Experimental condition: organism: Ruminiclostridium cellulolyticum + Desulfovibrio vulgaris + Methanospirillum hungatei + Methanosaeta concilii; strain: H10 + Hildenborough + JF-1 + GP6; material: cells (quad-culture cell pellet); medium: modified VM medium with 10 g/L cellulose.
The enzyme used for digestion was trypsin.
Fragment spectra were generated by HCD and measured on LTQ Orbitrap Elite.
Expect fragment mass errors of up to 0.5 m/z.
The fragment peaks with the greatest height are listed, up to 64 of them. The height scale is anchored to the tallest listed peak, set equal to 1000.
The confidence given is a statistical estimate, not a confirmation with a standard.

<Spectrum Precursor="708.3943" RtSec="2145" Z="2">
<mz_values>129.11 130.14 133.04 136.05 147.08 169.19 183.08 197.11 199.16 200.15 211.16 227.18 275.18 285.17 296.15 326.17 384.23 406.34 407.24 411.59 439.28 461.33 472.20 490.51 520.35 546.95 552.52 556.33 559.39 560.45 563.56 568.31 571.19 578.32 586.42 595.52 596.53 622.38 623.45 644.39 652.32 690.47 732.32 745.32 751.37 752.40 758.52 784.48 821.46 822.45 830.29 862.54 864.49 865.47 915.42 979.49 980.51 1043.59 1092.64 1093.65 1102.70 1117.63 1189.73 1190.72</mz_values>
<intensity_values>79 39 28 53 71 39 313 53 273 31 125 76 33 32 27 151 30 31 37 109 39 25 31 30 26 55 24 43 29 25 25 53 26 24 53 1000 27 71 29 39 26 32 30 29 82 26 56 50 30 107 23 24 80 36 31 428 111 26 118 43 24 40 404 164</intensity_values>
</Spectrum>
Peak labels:
147.08 y1 +K
275.18 y2 +K
406.34 y3 +M
622.38 y5 +SE
751.37 y6 +E
864.49 y7 +I
979.49 y8 +D
1092.64 y9 +I
546.95 y9 2+
1189.73 y10 +P
595.52 y10 2+
227.18 b2 +II
129.11 y1-H2O
199.16 a2
623.45 y5 M+1
752.40 y6 M+1
865.47 y7 M+1
980.51 y8 M+1
1093.65 y9 M+1
1190.72 y10 M+1
Sequence: IIPIDIESEMKK
Assignment confidence: 0.99
Modifications: none
Chemical formula: C63H110N14O20S
Error: -0.1 ppm
Intensity explained: 60%
Cleavages seen: 9 of 11
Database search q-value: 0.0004
Protein match: DNA gyrase subunit A (gyrA, B8I2A6)
Neutral mass: 1414.774 Da